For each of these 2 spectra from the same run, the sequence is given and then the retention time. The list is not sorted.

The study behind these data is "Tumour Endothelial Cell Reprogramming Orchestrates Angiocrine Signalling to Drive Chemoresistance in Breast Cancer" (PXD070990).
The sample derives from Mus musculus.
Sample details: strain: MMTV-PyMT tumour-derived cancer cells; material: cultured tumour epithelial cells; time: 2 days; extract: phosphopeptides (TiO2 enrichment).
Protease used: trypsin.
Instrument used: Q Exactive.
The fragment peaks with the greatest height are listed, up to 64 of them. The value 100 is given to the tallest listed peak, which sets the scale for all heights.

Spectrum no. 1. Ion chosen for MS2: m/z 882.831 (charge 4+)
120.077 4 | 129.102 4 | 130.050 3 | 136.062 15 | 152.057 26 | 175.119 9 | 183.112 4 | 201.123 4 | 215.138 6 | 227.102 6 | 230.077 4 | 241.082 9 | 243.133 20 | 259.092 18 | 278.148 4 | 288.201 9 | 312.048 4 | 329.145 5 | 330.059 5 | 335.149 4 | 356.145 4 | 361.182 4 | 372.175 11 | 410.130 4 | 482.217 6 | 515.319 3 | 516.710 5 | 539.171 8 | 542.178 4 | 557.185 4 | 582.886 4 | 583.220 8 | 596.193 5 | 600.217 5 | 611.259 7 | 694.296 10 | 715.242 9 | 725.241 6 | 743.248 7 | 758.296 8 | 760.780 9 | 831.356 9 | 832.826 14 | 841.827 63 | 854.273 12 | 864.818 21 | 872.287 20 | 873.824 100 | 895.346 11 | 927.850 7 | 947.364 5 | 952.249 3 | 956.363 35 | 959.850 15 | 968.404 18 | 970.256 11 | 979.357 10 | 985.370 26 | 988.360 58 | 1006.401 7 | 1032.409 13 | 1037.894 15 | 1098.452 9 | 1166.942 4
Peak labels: y1 +R = 175.119, y2 +C(+57.02) = 335.149, y3 +F = 482.217, y4 +E = 611.259, y5 +M(+15.99) = 758.296, y6 +H = 895.346, y7 +H = 1032.409, y7^2+ = 516.710, y11^2+ = 760.780, y13^2+ +PE = 873.824, y13^3+ = 582.886, y15^2+ +GD = 959.850, y16^2+ +G = 988.360, y17^2+ +V = 1037.894, y19^2+ +EE = 1166.942, y5-CH4SO = 694.296, y6-CH4SO = 831.356, y13-CH4SO^2+ = 841.827, y13-H2O^2+ = 864.818, y15-CH4SO^2+ = 927.850, y16-CH4SO^2+ = 956.363, y16-H2O^2+ = 979.357, b5-H3PO4 = 557.185, b7-H3PO4 = 743.248, b8-H3PO4 = 872.287, b8-H2O = 952.249, b9-H3PO4 = 985.370, b10-H3PO4 = 1098.452, internal EI-CO = 215.138, internal PE = 227.102, internal DN = 230.077, internal EE-H2O = 241.082, internal EI = 243.133, internal EE = 259.092, internal VGGD = 329.145, internal PEE = 356.145, internal EEI = 372.175, internal PEEED = 600.217, internal PEEEDD = 715.242, y13^3+ isotope = 583.220
Sequence: EDNS(+79.97)EGEEILEEVGGDPEEEDDHHM(+15.99)EFC(+57.02)R - high
RT: 54.0 min

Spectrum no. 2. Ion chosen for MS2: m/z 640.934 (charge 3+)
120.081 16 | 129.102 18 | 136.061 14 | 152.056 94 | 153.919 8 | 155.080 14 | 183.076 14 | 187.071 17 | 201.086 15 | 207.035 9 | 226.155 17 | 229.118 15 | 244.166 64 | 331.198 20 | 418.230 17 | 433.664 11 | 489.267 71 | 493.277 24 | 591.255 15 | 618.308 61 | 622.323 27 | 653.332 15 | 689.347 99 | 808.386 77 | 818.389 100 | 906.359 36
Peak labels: y2 +PK = 244.166, y3 +S = 331.198, y4 +S = 418.230, y5 +A = 489.267, y6 +E = 618.308, y7 +A = 689.347, y8 +E = 818.389, y1-H2O = 129.102, y2-H2O = 226.155, b6-H3PO4 = 591.255, b9-H3PO4 = 906.359, internal EA-H2O = 183.076, internal EG = 187.071, internal EA = 201.086, internal EV = 229.118
Sequence: AS(+79.97)LGS(+79.97)LEGEVEAEASSPK - high
RT: 69.9 min